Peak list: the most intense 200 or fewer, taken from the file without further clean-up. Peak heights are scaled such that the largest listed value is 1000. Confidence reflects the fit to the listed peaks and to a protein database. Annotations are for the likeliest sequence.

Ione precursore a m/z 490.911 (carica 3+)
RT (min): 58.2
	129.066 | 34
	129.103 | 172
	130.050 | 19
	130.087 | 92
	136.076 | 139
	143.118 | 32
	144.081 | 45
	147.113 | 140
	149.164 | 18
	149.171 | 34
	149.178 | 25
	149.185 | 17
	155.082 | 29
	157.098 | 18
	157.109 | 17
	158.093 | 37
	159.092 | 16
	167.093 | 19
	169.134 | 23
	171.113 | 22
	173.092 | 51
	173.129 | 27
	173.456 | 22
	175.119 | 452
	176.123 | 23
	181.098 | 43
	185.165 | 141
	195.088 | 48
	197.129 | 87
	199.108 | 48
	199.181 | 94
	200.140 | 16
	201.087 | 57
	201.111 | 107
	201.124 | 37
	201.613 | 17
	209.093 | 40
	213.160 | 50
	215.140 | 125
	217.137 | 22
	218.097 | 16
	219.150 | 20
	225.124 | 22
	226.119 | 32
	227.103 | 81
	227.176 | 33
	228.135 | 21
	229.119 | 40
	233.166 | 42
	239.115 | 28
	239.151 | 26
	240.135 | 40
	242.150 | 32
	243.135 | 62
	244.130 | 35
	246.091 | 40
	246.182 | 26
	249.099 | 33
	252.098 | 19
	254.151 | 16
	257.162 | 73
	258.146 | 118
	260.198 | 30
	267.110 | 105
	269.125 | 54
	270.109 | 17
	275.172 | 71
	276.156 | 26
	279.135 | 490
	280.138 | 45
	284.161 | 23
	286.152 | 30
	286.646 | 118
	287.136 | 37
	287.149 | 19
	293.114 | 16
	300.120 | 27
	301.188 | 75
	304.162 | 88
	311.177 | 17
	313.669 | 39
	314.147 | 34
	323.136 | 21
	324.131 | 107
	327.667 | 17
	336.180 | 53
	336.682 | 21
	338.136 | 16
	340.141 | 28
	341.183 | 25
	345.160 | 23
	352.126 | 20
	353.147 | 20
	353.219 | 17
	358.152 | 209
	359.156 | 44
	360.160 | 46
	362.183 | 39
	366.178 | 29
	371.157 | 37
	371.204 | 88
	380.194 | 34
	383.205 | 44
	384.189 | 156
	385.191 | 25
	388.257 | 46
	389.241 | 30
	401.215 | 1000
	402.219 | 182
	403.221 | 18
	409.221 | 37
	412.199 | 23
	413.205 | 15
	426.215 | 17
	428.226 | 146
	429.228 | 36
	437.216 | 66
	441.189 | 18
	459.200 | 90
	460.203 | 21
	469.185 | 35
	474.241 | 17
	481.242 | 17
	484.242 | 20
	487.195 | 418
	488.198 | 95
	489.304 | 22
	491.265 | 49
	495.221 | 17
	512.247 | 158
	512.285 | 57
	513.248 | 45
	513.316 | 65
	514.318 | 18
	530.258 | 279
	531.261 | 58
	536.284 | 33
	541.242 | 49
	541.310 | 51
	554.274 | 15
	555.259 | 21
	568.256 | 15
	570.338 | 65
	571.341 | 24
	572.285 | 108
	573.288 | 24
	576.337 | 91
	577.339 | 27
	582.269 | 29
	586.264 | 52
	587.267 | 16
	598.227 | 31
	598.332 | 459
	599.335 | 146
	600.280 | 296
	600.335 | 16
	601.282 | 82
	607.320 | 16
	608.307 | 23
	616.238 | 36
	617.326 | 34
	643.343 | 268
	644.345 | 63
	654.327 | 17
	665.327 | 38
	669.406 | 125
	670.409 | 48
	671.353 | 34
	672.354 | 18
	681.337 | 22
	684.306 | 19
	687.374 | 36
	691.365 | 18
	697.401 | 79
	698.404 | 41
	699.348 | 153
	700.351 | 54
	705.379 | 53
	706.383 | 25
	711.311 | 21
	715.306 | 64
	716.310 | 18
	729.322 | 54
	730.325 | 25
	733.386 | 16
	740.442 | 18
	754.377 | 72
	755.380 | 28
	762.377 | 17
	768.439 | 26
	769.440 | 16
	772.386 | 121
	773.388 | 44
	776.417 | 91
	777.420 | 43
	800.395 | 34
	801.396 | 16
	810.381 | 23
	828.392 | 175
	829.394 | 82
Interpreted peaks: 136.08 = Y immonium, 157.11 = y1-H2O, 158.09 = y1-NH3, 167.09 = internal GH-CO, 175.12 = y1, 176.12 = y1 13C, 185.17 = internal IV-CO, 195.09 = internal GH, 199.11 = internal EP-CO, 201.11 = y3^2+, 201.12 = internal VE-CO, 201.61 = y3^2+ 13C, 209.09 = internal EP-H2O, 213.16 = internal IV, 215.14 = internal EI-CO, 225.12 = internal EI-H2O, 227.10 = internal EP, 229.12 = internal VE, 239.12 = internal HE-CO, 243.14 = internal EI, 249.10 = internal HE-H2O, 267.11 = internal HE, 286.15 = y2-H2O, 287.14 = y2-NH3, 304.16 = y2, 324.13 = internal GHE, 340.14 = b3-H2O, 358.15 = b3, 359.16 = b3 13C, 362.18 = internal HEI-H2O, 380.19 = internal HEI, 383.21 = y3-H2O, 384.19 = y3-NH3, 385.19 = y3-NH3 13C, 401.22 = y3, 402.22 = y3 13C, 403.22 = y3 13C2, 437.22 = internal GHEI, 459.20 = a4, 460.20 = a4 13C, 469.19 = b4-H2O, 487.20 = b4, 488.20 = b4 13C, 512.25 = y4-H2O, 513.25 = y4-H2O 13C, 530.26 = y4, 531.26 = y4 13C, 572.29 = a5, 573.29 = a5 13C, 582.27 = b5-H2O, 600.28 = b5, 601.28 = b5 13C, 643.34 = y5, 644.35 = y5 13C, 671.35 = a6, 672.35 = a6 13C, 681.34 = b6-H2O, 699.35 = b6, 700.35 = b6 13C, 754.38 = y6-H2O, 755.38 = y6-H2O 13C, 772.39 = y6, 773.39 = y6 13C, 800.40 = a7, 801.40 = a7 13C, 810.38 = b7-H2O, 828.39 = b7, 829.39 = b7 13C
Proposed peptide: YGHEIVEIEPER
Confidence in the match: 0.99
Modified residues: none; Explained intensity: 53%; Bonds covered: 9 of 11; Organism: Fusobacterium nucleatum; Precursor neutral mass: 1469.711 Da; Stretches of unproven order: Y1-H3

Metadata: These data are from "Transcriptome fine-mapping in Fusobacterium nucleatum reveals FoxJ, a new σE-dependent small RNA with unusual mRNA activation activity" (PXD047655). The analysed material came from Fusobacterium nucleatum subsp. nucleatum ATCC 23726. Sample details: strain: ATCC 23726; material: cells; genome: NZ_CP028109.1. The protease used was trypsin. The peptide ions were fragmented by HCD; the mass spectrometer was Orbitrap Fusion.